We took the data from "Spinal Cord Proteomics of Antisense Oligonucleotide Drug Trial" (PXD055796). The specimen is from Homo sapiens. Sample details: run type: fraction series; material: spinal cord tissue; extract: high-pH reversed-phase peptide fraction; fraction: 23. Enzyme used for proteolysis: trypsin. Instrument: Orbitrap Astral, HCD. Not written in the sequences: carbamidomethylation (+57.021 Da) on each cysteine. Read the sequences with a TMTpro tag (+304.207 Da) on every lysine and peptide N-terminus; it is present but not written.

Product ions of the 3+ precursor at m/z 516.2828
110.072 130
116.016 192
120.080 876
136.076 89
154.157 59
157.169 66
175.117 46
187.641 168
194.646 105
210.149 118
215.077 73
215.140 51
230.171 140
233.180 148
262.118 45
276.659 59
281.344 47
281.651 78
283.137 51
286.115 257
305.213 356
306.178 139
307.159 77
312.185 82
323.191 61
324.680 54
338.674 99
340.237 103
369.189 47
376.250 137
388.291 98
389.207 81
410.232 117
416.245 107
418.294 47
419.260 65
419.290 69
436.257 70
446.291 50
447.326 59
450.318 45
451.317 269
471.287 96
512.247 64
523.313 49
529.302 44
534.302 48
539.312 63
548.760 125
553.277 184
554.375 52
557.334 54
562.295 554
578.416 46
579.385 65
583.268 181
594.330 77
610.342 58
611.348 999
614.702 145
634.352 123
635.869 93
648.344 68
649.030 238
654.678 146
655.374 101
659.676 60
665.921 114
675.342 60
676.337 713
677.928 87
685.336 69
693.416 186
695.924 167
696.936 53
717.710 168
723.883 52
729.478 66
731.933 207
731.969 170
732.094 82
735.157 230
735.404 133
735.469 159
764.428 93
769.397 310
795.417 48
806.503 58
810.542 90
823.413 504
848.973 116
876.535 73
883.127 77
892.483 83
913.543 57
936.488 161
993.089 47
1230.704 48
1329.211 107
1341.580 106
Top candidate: PCNFICK
Confidence: 95%
Other possibilities: none close
Elemental formula: C56[13C]14H113N13[15N]4O17S2 | Error: -1.8 ppm | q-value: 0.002 | Protein: Fibrillin-1 (FBN1, P35555) | Position in protein: 2454-2460 | Precursor neutral mass: 1545.827 Da | Order taken from the database: P1-C2
Identified fragments:
mz,ion
611.348,y2
120.080,imm F
676.337,b3
562.295,b2
823.413,b4
305.213,tag ion
451.317,y1
936.488,b5
306.178,y2^2+
436.257,y4^2+
648.344,a3
534.302,a2